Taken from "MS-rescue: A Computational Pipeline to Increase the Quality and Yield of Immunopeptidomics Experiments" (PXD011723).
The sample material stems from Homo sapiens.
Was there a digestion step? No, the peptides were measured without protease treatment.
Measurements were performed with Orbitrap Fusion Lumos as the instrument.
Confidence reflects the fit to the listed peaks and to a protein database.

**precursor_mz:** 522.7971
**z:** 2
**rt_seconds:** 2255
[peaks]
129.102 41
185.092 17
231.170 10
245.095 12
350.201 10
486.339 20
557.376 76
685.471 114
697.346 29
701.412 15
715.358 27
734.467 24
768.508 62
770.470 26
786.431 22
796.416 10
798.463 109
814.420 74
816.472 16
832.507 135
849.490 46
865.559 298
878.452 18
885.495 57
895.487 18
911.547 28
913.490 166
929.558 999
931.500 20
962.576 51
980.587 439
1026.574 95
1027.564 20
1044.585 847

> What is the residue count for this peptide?
The peptide is 9 residues long.

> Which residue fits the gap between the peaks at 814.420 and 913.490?
Measured gap 99.070 versus residue mass 99.068: a match to valine (V).

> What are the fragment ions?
[(231.17, "y2 +VL"), (486.34, "y4 +RV"), (557.38, "y5 +A"), (685.47, "y6 +K"), (832.51, "y7 +M(ox)"), (929.56, "y8 +P"), (715.36, "b6"), (814.42, "b7 +V"), (913.49, "b8 +V"), (768.51, "y7-CH4SO"), (865.56, "y8-CH4SO"), (697.35, "b6-H2O"), (796.42, "b7-H2O"), (849.49, "b8-CH4SO"), (895.49, "b8-H2O"), (185.09, "a2"), (786.43, "a7"), (885.50, "a8"), (1044.59, "precursor"), (245.10, "internal PM(ox)")]

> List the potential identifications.
1) DPM(ox)KARVVL (secure, 99%)

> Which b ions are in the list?
b6, b7 and b8.

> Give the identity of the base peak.
m/z 929.558 is identified as y8, representing the last 8 residues (PMKARVVL), charge 1+.